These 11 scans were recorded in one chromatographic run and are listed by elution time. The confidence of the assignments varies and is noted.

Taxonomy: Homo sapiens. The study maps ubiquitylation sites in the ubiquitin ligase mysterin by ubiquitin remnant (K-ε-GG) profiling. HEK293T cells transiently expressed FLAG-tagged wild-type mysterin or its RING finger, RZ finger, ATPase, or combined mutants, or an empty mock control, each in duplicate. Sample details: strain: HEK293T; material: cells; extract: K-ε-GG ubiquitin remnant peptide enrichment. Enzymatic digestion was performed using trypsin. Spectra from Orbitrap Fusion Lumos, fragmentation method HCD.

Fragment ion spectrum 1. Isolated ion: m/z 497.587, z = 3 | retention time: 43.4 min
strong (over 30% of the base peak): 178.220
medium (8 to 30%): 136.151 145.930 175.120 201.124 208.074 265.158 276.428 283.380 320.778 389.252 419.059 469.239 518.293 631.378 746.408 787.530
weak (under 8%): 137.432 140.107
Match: K[GG]GESQTDIEITR
Probability correct: 90%
Species: Homo sapiens
Fragment matches: 175.120 = y1, 389.252 = y3, 518.293 = y4, 631.378 = y5, 746.408 = y6

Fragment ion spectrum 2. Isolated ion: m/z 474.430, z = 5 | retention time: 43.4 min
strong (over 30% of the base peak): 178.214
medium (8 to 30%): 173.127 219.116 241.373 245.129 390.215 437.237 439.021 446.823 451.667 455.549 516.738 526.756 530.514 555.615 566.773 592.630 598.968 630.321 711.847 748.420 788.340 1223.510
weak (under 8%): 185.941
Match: M[Oxidation]VQEAEK[GG]YKAEDEVQRER
Probability correct: 60%
Fragment matches: 219.116 = a2, 555.615 = y12+++, 630.321 = y10++, 711.847 = y11++

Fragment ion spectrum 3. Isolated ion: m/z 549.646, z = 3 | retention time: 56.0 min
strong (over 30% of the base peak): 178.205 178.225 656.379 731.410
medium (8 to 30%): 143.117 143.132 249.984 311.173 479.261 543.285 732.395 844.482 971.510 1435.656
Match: KSGVGNIFIK[GG]NLDK
Probability correct: 80%
Alternatives: KSGVGNIFIKNLDK[GG] (10%)
The site of the modification is ambiguous.
Fragment matches, taking the likeliest candidate: 543.285 = b6, 656.379 = b7, 731.410 = y5, 844.482 = y6

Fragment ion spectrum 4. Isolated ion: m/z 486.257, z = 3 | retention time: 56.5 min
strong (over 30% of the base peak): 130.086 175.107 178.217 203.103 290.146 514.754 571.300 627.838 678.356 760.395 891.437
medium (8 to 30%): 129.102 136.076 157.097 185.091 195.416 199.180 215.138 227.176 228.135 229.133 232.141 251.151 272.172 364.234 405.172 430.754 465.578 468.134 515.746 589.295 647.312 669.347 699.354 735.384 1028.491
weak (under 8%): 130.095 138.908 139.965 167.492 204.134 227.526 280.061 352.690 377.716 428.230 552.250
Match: TTLLHMLK[GG]DDR
Probability correct: 99%
Fragment matches: 175.107 = a2, 185.091 = b2-H2O, 199.180 = LL-CO internal, 203.103 = b2, 215.138 = TL internal, 227.176 = LL internal, 251.151 = LH internal, 290.146 = y2, 364.234 = LLH internal, 405.172 = y3, 514.754 = y7++, 571.300 = y8++, 627.838 = y9++, 647.312 = y4, 669.347 = y10-H2O++, 678.356 = y10++, 760.395 = y5, 891.437 = y6, 1028.491 = y7

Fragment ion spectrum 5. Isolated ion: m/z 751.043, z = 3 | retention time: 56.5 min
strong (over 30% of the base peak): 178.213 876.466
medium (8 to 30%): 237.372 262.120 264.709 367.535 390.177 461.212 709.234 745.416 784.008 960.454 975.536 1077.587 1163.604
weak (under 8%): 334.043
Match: FNQAQSGNIQSTVMLDK[GG]QK
Probability correct: 90%
Species: Homo sapiens
Fragment matches: 262.120 = b2, 390.177 = b3, 461.212 = b4, 745.416 = y5, 876.466 = y6, 960.454 = b9, 975.536 = y7, 1163.604 = y9

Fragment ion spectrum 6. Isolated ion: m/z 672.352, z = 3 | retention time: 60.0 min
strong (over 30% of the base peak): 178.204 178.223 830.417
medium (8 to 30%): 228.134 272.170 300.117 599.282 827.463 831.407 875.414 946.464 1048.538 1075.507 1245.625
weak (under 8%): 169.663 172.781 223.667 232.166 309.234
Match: K[GG]ILDSVGIEADDDRLNK
Probability correct: 90%
Species: Homo sapiens
Fragment matches: 827.463 = b7, 830.417 = y15++, 875.414 = y7, 946.464 = y8, 1075.507 = y9, 1245.625 = y11

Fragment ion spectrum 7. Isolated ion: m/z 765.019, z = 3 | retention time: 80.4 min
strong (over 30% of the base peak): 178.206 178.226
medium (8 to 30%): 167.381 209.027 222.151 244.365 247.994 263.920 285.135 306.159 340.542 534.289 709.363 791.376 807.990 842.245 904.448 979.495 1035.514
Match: HFVLDEC[Carbamidomethyl]DK[GG]MLEQLDMR
Probability correct: 90%
Species: Homo sapiens
Fragment matches: 285.135 = b2, 306.159 = y2, 791.376 = y6, 904.448 = y7, 1035.514 = y8

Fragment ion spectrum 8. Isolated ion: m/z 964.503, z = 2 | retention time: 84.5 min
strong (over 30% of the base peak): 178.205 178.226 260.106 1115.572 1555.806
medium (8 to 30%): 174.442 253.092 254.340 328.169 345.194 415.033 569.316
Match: MGAIPVMIPAQSK[GG]DGSIV
Probability correct: 60%
Fragment matches: 260.106 = b3, 328.169 = PVM internal, 569.316 = b6, 1115.572 = y10, 1555.806 = y14

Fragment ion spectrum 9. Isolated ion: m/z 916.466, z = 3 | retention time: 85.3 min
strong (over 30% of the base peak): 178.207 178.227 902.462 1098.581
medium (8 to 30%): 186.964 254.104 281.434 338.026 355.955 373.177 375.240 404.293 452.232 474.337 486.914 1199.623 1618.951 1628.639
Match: WM[Oxidation]IQYNNLNLK[GG]TPVPSDIDISR
Probability correct: 60%
Fragment matches: 375.240 = y3, 902.462 = y8, 1098.581 = y10, 1199.623 = y11

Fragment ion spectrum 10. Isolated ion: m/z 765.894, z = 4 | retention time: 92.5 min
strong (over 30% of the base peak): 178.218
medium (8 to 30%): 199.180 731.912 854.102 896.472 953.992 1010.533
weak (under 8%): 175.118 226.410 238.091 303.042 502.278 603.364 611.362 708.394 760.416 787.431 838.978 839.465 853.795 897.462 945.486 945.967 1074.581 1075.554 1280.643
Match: LLGSMPENAQIDDDVFDK[GG]INKAMLIR
Probability correct: 45%
Alternatives: LLGSMPENAQIDDDVFDKINK[GG]AMLIR (45%)
The site of the modification is ambiguous.
Species: Homo sapiens
Fragment matches, taking the likeliest candidate: 175.118 = y1, 199.180 = a2, 502.278 = b5, 603.364 = y5, 731.912 = y11++, 838.978 = y13++, 896.472 = y14++, 897.462 = y22+++, 945.486 = y15-NH3++, 953.992 = y15++, 1010.533 = y16++

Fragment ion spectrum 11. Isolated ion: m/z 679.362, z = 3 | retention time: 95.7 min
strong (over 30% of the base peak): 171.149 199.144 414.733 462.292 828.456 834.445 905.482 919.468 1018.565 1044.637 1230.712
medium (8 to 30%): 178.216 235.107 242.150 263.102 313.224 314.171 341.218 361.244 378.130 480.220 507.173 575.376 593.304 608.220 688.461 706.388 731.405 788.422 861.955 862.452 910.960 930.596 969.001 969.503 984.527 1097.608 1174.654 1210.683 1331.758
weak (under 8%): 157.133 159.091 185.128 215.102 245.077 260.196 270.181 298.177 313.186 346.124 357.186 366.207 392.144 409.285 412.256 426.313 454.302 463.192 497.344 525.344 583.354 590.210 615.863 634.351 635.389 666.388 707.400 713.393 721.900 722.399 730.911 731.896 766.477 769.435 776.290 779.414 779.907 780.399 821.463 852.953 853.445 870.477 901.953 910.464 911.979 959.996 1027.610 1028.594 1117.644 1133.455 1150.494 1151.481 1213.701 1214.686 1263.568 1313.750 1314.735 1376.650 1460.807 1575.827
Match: VVDFDETWNK[GG]LLTTIK
Probability correct: 99%
Species: Homo sapiens
Fragment matches: 159.091 = W immonium, 171.149 = a2, 199.144 = b2, 215.102 = VD internal, 235.107 = DF-CO internal, 245.077 = DE internal, 260.196 = y2, 263.102 = DF internal, 314.171 = b3, 346.124 = DET internal, 357.186 = NK[GG] internal, 361.244 = y3, 378.130 = DFD internal, 392.144 = FDE internal, 462.292 = y4, 507.173 = DFDE internal, 575.376 = y5, 583.354 = NK[GG]LL internal, 615.863 = y9++, 666.388 = y10++, 688.461 = y6, 721.900 = y11-H2O++, 722.399 = y11-NH3++, 730.911 = y11++, 779.414 = y12-H2O++, 779.907 = y12-NH3++, 788.422 = y12++, 852.953 = y13-H2O++, 853.445 = y13-NH3++, 861.955 = y13++, 910.464 = y14-H2O++, 910.960 = y14-NH3++, 919.468 = y14++, 930.596 = y7, 959.996 = y15-H2O++, 969.001 = y15++, 969.503 = y15++ 13C, 1027.610 = y8-NH3, 1044.637 = y8, 1213.701 = y9-NH3, 1230.712 = y9, 1313.750 = y10-H2O, 1314.735 = y10-NH3, 1331.758 = y10, 1460.807 = y11, 1575.827 = y12
Likely interfering peptide: SLAIHLWYLLPPTASISR (3+), giving 634.351 = y6, 635.389 = b6, 731.405 = y7, 821.463 = b7, 828.456 = y8, 984.527 = b8, 1097.608 = b9